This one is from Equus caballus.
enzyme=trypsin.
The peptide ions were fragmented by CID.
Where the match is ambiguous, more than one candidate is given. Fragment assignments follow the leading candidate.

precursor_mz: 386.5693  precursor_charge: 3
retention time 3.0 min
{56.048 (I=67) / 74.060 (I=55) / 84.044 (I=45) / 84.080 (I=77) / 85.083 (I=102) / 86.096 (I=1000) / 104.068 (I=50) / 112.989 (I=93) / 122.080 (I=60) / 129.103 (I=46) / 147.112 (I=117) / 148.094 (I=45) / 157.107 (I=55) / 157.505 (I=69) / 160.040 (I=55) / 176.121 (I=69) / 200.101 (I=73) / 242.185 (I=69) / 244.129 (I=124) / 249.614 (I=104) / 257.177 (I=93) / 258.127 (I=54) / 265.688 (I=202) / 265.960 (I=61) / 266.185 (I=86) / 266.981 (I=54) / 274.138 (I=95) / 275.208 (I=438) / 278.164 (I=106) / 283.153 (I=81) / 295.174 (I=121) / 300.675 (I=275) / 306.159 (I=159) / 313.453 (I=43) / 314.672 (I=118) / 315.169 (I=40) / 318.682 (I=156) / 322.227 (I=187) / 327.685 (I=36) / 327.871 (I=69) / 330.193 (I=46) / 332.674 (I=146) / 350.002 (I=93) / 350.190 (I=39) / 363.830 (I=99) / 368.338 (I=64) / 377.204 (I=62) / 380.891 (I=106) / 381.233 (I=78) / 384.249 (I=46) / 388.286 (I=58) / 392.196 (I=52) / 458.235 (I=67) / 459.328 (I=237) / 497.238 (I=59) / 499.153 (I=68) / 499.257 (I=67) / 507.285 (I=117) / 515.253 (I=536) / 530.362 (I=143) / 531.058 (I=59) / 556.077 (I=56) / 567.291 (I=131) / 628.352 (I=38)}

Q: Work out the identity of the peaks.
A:
- y1, 147.112
- y1++, 74.060
- y2, 275.208
- y3, 388.286
- y4, 459.328
- y5, 530.362
- y5++, 265.688
- y6++, 322.227
- b4, 515.253
- b4++, 258.127
- b5++, 314.672
- b6++, 350.190
- y1-H2O, 129.103
- y5-NH3++, 257.177
- b4-H2O, 497.238
- b4-NH3++, 249.614
- b5-NH3++, 306.159
- parent-NH3+++, 380.891
- int. LK, 242.185
- E-H2O immonium, 84.044
- K-NH3 immonium, 84.080
- L/I immonium, 86.096

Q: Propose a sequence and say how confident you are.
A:
  TREQLAALKK	95%